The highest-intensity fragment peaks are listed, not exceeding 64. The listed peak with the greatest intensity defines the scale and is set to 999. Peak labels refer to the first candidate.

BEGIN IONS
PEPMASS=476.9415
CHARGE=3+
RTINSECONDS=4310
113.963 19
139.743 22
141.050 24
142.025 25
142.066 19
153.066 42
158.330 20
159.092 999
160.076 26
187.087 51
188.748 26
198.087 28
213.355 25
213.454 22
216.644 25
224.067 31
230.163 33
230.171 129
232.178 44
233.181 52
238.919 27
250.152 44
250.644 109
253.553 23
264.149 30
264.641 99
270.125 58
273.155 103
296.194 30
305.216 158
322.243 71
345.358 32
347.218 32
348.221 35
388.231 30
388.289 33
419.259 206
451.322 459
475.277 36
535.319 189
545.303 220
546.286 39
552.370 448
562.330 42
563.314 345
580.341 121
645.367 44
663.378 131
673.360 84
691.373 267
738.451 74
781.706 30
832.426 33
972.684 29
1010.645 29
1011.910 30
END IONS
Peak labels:
451.322	y1+
552.370	y2+
738.451	y3+
419.259	b1+
563.314	b3+
691.373	b4+
545.303	b3-H2O+
546.286	b3-NH3+
673.360	b4-H2O+
535.319	a3+
663.378	a4+
159.092	immonium W
305.216	cleaved tag
What it could be:
#1 (+304.21)-NGSQWTK(+304.21) | 0.95
Molecular formula: C51[13C]14H103N13[15N]4O18
Theoretical neutral mass: 1427.8018 Da
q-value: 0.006
Neutral mass: 1427.803 Da
Residues whose order the peaks leave open: G2-S3

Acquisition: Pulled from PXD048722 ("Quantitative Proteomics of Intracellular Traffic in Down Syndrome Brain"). The sample was taken from Mus musculus. Recorded for this sample: strain: Ts65Dn x B6C3F1 offspring; material: cerebral cortex synaptic fraction; extract: Triton-insoluble synaptic fraction. Proteins were proteolysed with trypsin. The data come from Orbitrap Fusion.